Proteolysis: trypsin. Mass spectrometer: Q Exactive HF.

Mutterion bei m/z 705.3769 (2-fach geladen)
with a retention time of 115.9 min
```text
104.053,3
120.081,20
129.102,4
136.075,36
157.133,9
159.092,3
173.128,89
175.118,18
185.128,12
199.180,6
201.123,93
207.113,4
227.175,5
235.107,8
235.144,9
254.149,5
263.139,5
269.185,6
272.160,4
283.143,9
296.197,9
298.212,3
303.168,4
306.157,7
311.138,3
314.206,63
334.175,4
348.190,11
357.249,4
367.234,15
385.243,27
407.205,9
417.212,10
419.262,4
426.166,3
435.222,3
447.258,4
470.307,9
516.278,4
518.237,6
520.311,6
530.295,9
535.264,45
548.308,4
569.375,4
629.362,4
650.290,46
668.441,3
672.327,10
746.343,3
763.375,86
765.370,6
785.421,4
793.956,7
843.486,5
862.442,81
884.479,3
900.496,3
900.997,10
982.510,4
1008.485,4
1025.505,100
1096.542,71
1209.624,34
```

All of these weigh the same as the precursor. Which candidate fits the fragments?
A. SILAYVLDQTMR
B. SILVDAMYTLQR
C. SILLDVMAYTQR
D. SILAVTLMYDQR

Best fit: A
b and y ions matched to peaks: 14 for A, 5 for B, 5 for C and 7 for D.

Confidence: very high
Peaks accounted for: M immonium = 104.053, Y immonium = 136.075, internal-LA-CO = 157.133, a2 = 173.128, y1 = 175.118, internal-LA = 185.128, internal-IL-CO = 199.180, b2 = 201.123, internal-AY-CO = 207.113, internal-IL = 227.175, internal-AY = 235.107, internal-YV-CO = 235.144, internal-YV = 263.139, b3-H2O = 296.197, internal-ILA = 298.212, y2 = 306.157, b3 = 314.206, internal-AYV = 334.175, internal-LAY = 348.190, a4 = 357.249, b4-H2O = 367.234, b4 = 385.243, y3 = 407.205, internal-LAYV = 447.258, y4-NH3 = 518.237, a5 = 520.311, b5-H2O = 530.295, y4 = 535.264, b5 = 548.308, b6-H2O = 629.362, y5 = 650.290, y6-NH3 = 746.343, y6 = 763.375, y7 = 862.442, y8-NH3 = 1008.485, y8 = 1025.505, y9 = 1096.542, y10 = 1209.624